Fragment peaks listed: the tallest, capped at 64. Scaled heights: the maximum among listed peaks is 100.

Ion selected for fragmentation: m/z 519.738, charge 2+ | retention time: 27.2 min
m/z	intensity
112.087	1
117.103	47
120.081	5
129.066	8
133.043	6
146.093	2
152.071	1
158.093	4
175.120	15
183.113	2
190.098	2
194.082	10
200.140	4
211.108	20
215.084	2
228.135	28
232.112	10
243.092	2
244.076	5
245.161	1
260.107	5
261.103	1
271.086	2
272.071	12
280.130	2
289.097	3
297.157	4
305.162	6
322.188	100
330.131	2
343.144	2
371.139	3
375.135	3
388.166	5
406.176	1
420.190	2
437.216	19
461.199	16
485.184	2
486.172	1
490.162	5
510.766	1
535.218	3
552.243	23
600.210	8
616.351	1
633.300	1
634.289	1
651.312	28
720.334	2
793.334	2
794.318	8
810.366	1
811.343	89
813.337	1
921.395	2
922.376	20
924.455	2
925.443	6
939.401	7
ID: NLC[+57.0215]EEFAR (prob. 70%); NLC[+57.0215]EEAFR (prob. 25%)
These differ by one swap of neighbours.
Measured neutral mass: 1037.461 Da
Ions assigned for the leading candidate: y6 811.343; b2 228.135; y5 651.312; b2-NH3 211.108; y1 175.120; y6-NH3 794.318; immonium C(cam) 133.043; immonium F 120.081; b3 388.166; y1-NH3 158.093; a2 200.140; b3-NH3 371.139; immonium R-NH3 112.087; y5-H2O 633.300; y6(2+) 406.176; y5-NH3 634.289

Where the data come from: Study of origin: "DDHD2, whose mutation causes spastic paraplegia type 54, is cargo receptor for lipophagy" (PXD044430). Material from Homo sapiens was analysed. The sample was digested using trypsin. Run on Orbitrap Fusion Lumos, fragmented with HCD.